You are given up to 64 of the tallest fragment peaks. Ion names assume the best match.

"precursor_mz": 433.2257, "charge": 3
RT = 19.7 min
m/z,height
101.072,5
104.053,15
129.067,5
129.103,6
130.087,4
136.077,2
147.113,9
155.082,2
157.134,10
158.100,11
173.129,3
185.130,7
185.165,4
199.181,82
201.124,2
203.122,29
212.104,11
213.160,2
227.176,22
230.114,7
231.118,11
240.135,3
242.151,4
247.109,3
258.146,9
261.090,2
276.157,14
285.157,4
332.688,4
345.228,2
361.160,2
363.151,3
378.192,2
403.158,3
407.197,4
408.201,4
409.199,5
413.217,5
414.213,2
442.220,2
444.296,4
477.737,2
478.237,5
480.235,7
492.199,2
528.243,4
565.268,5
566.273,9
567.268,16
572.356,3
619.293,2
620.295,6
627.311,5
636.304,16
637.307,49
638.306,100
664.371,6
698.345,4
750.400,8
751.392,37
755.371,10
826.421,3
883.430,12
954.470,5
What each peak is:
203.12 → a2
104.05 → immonium M
276.16 → y2
883.43 → y9
231.12 → b2
755.37 → y7
258.15 → y2-H2O
147.11 → y1
129.10 → y1-H2O
954.47 → y10
627.31 → y5
413.22 → y3
528.24 → y4
242.15 → internal-LAG
130.09 → y1-NH3
698.35 → y6
442.22 → y9^2
378.19 → y7^2
477.74 → y10^2
Matches:
1. MVLAGAGAVDHEK, 99%
Calculated mass: 1296.6496 Da
Error: +4.3 ppm
Explained intensity: 24%
Cleavages seen: 10 of 12
Source protein: Mitochondrial-processing peptidase subunit beta (MAS1, P10507)
Location: 208-220
Taxon: Saccharomyces cerevisiae
Observed mass: 1296.655 Da
Stretches of unproven order: M1-V2, G5-A6
Likely also present: LLASAMEK, charge 2, m/z 431.74; its peaks: b2 227.18, y3 407.20, y4 478.24, y5 565.27, y6 636.30

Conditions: This sample is of Saccharomyces cerevisiae origin. Enzymatic digestion was performed using trypsin. Acquired with HCD fragmentation.